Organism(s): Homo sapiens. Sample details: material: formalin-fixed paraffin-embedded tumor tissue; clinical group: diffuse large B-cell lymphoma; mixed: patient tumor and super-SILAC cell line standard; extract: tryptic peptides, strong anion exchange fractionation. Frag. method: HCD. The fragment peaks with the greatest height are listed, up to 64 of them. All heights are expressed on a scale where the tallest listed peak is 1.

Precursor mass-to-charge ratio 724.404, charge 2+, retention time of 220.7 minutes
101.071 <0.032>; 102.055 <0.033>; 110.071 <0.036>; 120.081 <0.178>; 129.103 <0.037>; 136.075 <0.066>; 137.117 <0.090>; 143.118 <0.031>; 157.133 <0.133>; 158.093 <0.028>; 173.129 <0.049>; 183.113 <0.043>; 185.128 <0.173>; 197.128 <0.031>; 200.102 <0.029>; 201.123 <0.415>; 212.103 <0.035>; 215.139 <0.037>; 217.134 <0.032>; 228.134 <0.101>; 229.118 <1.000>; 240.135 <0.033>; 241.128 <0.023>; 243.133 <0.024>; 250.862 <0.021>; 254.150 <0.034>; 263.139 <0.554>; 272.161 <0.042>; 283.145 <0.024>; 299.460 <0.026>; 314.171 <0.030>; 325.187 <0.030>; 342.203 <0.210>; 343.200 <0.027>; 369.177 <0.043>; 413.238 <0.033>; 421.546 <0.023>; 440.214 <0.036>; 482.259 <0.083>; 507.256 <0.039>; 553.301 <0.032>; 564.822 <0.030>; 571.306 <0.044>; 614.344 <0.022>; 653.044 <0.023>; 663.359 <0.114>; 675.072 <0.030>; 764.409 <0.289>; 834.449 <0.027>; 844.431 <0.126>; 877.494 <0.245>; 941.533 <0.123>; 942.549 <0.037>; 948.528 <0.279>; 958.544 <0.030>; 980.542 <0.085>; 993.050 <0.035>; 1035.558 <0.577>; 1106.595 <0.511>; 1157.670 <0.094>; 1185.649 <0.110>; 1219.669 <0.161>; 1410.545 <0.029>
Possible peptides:
* VEIASAITRPFPF 99%
Intensity explained: 80%
From protein: Nuclear body protein SP140 (SP140, Q13342)
Precursor neutral mass: 1446.793 Da
Order taken from the database: V1-E2, P10-F11, P12-F13
Peak annotations: 229.118 (b2+); 1035.558 (y9+); 263.139 (y2+); 1106.595 (y10+); 201.123 (a2+); 764.409 (y6+); 948.528 (y8+); 877.494 (y7+); 342.203 (b3+); 120.081 (Imm-F); 185.128 (int IA); 1219.669 (y11+); 157.133 (int IA-CO); 941.533 (b9+); 663.359 (y5+); 1185.649 (b11+); 1157.670 (a11+); 482.259 (b5-H2O+); 571.306 (b6+); 272.161 (int IAS); 507.256 (y4+); 215.139 (int IT); 254.150 (int IAS-H2O); 102.055 (Imm-E); 413.238 (b4+); 553.301 (b6-H2O+); 197.128 (int IT-H2O); 314.171 (int EIA); 243.133 (int EI)